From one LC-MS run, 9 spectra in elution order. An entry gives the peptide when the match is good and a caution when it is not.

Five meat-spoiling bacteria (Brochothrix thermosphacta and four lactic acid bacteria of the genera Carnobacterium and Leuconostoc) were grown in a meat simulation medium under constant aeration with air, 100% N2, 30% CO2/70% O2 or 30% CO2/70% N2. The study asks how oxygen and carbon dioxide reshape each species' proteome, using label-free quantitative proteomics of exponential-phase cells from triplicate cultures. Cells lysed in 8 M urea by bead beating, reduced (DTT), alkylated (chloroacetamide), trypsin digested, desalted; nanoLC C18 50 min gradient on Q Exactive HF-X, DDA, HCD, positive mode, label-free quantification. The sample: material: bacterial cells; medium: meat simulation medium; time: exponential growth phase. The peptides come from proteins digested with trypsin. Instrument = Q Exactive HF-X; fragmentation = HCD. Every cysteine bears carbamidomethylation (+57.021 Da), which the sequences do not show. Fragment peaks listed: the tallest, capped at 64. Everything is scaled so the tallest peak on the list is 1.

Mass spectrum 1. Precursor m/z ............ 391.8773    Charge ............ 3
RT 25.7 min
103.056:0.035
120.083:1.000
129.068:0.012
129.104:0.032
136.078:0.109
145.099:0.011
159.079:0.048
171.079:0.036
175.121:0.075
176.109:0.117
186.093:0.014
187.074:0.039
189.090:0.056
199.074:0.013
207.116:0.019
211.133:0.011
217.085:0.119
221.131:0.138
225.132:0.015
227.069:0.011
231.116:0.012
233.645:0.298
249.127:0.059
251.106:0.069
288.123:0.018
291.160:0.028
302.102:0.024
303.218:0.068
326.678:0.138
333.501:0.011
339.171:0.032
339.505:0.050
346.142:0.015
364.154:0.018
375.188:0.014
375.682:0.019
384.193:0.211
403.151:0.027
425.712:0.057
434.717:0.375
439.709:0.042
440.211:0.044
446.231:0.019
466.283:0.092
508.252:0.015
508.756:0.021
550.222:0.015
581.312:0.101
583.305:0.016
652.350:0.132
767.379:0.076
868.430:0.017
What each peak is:
- 136.078: Imm-Y
- 207.116: a2
Possible identities: {"AYNAIAHGTGAK": "toss-up, 60%"}

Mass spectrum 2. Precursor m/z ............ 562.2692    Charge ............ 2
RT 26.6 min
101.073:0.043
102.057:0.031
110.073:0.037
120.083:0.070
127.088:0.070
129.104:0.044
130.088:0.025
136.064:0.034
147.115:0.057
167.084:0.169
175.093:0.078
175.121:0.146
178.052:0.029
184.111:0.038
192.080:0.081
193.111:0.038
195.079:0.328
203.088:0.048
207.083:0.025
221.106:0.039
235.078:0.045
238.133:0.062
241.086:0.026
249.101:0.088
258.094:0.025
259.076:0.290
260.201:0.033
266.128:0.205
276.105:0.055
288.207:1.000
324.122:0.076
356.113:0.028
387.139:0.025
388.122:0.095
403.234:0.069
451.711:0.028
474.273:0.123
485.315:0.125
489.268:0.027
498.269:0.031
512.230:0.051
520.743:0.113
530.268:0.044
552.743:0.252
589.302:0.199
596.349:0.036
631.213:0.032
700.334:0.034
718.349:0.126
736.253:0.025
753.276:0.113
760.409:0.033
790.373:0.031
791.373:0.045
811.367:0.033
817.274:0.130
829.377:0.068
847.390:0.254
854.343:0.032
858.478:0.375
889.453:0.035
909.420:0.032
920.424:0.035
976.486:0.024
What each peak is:
- 101.073: Imm-Q
- 102.057: Imm-E
- 129.104: y1-H2O
- 130.088: y1-NH3
- 147.115: y1
- 207.083: a2
- 235.078: b2
- 260.201: y2
- 485.315: y4
- 530.268: p-CH4SO^2
- 596.349: y5-NH3
- 760.409: y6
- 889.453: y7
- 976.486: y8
Possible identities: {"M[Oxidation]SEM[Oxidation]QPQLK": "very likely, 90%"}
Protein's organism: Carnobacterium maltaromaticum

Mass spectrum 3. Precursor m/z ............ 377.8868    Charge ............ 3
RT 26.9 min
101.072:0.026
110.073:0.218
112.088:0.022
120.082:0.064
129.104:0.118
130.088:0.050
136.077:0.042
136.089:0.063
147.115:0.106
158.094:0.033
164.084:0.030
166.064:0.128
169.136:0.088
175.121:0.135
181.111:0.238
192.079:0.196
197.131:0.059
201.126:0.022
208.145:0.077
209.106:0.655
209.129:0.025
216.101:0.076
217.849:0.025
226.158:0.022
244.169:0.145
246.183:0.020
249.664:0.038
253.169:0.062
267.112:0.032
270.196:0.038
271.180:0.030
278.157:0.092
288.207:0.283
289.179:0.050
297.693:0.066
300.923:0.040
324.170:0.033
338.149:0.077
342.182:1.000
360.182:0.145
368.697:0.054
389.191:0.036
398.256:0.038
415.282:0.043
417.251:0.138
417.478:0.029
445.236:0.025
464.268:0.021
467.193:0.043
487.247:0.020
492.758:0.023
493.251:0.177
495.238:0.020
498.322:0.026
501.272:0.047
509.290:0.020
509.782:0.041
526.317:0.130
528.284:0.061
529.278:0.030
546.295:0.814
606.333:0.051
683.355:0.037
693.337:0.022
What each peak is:
- 101.072: Imm-Q
- 112.088: Imm-R-NH3
- 129.104: y1-H2O
- 130.088: y1-NH3
- 147.115: y1
- 253.169: b2-NH3
- 270.196: b2
- 278.157: y2
- 389.191: y3-NH3
- 398.256: b3
- 493.251: y4
- 498.322: a4
- 501.272: y8-NH3^2
- 509.290: b4-NH3
- 509.782: y8^2
- 526.317: b4
- 606.333: y5
Possible identities: {"IRQQLSQMK": "very likely, 90%"}

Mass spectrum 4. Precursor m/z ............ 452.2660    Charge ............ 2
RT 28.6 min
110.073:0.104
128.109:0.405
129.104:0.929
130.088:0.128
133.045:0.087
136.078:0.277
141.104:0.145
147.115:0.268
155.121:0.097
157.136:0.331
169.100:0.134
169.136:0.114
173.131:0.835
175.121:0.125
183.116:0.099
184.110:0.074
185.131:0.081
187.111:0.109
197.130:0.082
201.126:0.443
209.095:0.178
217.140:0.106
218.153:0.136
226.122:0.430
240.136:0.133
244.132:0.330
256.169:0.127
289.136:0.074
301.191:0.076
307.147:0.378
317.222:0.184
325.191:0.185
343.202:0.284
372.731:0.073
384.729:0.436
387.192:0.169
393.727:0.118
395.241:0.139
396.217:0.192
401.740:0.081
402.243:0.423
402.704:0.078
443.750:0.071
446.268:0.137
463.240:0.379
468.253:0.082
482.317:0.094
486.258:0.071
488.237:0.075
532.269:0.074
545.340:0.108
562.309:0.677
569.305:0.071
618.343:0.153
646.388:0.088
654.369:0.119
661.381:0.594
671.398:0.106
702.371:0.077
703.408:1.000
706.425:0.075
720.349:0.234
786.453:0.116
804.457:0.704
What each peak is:
- 129.104: y1-H2O
- 130.088: y1-NH3
- 147.115: y1
- 173.131: a2
- 183.116: b2-H2O
- 201.126: b2
- 218.153: y2
- 240.136: b3-H2O
- 317.222: y3
- 343.202: y7-H2O^2
- 387.192: internal GTVE
- 393.727: y8-H2O^2
- 443.750: p-NH3^2
- 446.268: y4
- 545.340: y5
- 569.305: b6-H2O
- 646.388: y6
- 703.408: y7
- 786.453: y8-H2O
- 804.457: y8
Possible identities: {"VTGTVEVAK": "near certain, 99%"}
Protein's organism: Carnobacterium maltaromaticum

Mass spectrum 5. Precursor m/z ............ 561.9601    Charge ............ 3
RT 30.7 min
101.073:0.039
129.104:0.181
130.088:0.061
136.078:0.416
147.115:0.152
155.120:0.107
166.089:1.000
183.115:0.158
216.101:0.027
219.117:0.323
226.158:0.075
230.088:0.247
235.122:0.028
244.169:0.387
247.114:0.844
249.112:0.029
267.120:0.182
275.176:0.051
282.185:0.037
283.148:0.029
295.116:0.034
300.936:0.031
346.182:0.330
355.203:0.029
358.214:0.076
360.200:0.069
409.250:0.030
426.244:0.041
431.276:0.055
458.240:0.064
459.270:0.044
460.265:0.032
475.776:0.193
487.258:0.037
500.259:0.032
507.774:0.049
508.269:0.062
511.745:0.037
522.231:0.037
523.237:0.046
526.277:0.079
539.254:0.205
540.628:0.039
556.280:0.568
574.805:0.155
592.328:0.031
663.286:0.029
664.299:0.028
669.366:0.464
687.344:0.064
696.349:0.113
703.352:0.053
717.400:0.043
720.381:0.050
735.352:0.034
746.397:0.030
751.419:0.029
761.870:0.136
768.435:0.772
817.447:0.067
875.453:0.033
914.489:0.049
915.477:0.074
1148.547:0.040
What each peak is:
- 101.073: Imm-Q
- 129.104: y1-H2O
- 130.088: y1-NH3
- 147.115: y1
- 275.176: y3
- 540.628: p-CH4SO^3
- 556.280: p-NH3^3
- 592.328: y6
- 696.349: b13-H2O^2
- 703.352: y7-NH3
- 720.381: y7
- 817.447: b8
Possible identities: {"KTSQITSAM[Oxidation]QM[Oxidation]VAGAK": "very likely, 90%"}

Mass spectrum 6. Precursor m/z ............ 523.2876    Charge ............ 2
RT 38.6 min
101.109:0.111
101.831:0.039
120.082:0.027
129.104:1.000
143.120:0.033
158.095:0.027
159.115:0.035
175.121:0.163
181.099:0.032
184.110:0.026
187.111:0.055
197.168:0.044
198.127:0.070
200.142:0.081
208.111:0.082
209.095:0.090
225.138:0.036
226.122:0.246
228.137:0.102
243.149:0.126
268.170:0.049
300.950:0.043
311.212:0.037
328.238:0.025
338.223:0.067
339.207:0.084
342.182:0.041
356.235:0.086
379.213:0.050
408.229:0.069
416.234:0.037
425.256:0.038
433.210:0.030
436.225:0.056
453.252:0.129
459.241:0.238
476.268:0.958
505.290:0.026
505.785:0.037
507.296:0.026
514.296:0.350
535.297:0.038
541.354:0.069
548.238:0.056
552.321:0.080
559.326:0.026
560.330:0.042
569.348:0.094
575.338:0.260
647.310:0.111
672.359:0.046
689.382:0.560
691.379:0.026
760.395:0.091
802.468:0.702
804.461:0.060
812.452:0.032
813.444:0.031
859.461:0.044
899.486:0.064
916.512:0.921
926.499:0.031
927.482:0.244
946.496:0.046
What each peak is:
- 158.095: y1-NH3
- 159.115: a2
- 175.121: y1
- 187.111: b2
- 268.170: b3-H2O
- 433.210: y3
- 548.238: y4
- 647.310: y5
- 760.395: y6
- 859.461: y7
- 946.496: y8
Possible identities: {"VSVLVDEER": "very likely, 90%"}
Protein's organism: Carnobacterium maltaromaticum

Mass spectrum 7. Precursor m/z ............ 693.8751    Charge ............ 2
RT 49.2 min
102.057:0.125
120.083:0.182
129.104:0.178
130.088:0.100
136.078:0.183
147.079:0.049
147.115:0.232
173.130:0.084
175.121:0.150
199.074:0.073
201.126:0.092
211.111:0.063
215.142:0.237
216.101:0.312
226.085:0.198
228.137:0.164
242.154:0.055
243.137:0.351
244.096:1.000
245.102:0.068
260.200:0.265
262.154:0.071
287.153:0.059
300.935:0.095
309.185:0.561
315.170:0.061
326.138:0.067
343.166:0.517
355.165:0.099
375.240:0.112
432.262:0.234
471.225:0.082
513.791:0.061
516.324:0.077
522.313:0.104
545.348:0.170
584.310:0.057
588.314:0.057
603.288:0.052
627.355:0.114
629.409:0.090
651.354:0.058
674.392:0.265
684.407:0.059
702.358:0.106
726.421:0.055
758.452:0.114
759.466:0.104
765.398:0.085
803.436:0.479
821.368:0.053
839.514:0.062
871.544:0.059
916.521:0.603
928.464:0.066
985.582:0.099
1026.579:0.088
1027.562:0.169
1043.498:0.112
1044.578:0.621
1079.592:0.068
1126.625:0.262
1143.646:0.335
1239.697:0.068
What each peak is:
- 102.057: Imm-E
- 173.130: internal SI-CO
- 175.121: y1
- 201.126: internal SI
- 215.142: internal LE-CO
- 216.101: a2
- 226.085: b2-H2O
- 228.137: internal VQ
- 242.154: internal QL
- 243.137: internal LE
- 244.096: b2
- 315.170: a3
- 326.138: b3-NH3
- 343.166: b3
- 375.240: y3
- 432.262: y4
- 471.225: b4
- 513.791: y9-H2O^2
- 545.348: y5
- 584.310: b5
- 674.392: y6
- 803.436: y7
- 916.521: y8
- 1026.579: y9-H2O
- 1027.562: y9-NH3
- 1044.578: y9
- 1126.625: y10-NH3
- 1143.646: y10
Possible identities: {"NEVQLEELGSIR": "near certain, 99%"}
Protein's organism: Carnobacterium maltaromaticum
Probable co-eluting peptide: FRPM[Oxidation]TGDTLDYNEFISR, 3+, precursor 693.34. Ions: y2 262.154, y4 522.313, y5 651.354, y6 765.398, b7 821.368, y7 928.464, y8 1043.498

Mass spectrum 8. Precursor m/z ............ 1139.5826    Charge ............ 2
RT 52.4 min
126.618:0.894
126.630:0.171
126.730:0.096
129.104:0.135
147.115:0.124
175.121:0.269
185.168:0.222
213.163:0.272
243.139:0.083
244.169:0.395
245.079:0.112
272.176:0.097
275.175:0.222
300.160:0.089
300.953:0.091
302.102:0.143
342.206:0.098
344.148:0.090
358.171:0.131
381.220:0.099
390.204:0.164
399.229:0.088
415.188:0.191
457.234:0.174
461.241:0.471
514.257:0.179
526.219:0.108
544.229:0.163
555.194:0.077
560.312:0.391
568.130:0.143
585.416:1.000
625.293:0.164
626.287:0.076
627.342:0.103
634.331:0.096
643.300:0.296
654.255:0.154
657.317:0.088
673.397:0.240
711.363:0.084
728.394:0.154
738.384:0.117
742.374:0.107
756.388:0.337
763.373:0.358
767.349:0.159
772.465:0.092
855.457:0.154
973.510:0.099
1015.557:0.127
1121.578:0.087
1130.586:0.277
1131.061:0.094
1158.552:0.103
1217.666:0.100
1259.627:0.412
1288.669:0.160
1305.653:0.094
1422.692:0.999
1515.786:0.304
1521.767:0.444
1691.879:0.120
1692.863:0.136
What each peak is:
- 129.104: y1-H2O
- 147.115: y1
- 185.168: a2
- 213.163: b2
- 243.139: internal LE
- 245.079: internal ED
- 275.175: y3
- 300.160: internal EGL
- 302.102: internal DEG
- 342.206: b3
- 390.204: y4
- 399.229: internal EGLV
- 415.188: internal DEGL
- 457.234: b4
- 461.241: y5
- 560.312: y6
- 625.293: b6-H2O
- 643.300: b6
- 673.397: y7
- 728.394: a7
- 738.384: b7-H2O
- 756.388: b7
- 772.465: y8
- 855.457: b8
- 1015.557: y10
- 1130.586: y11
- 1259.627: y12
- 1422.692: y13
- 1521.767: y14
- 1691.879: y16
Possible identities: {"VLEDEGLVYEDNEVIVADGAK selected as M+1": "very likely, 90%"}

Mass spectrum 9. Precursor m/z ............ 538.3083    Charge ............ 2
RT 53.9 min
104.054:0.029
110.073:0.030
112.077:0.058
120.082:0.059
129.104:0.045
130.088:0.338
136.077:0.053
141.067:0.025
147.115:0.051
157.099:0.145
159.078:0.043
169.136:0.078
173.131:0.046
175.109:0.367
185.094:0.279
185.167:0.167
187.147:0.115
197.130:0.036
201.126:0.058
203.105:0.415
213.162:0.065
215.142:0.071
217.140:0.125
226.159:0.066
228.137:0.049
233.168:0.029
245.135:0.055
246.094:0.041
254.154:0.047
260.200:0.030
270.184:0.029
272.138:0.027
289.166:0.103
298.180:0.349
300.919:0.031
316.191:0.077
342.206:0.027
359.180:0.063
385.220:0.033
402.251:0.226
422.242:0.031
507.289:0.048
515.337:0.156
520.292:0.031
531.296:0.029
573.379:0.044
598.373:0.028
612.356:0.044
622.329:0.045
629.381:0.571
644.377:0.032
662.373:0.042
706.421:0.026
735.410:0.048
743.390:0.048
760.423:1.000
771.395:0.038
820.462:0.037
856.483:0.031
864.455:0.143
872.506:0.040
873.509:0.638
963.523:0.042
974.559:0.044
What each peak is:
- 104.054: Imm-M
- 175.109: a2
- 185.094: b2-H2O
- 187.147: internal TI-CO
- 197.130: internal TI-H2O
- 203.105: b2
- 215.142: internal TI
- 217.140: internal IM-CO
- 228.137: internal NL
- 245.135: internal IM
- 246.094: internal MN
- 272.138: y2-NH3
- 289.166: y2
- 298.180: b3-H2O
- 316.191: b3
- 359.180: internal IMN
- 385.220: y3-NH3
- 402.251: y3
- 515.337: y4
- 612.356: y5-NH3
- 629.381: y5
- 743.390: y6-NH3
- 760.423: y6
- 856.483: y7-NH3
- 873.509: y7
- 974.559: y8
Possible identities: {"TTIMNLLNR": "near certain, 99%"}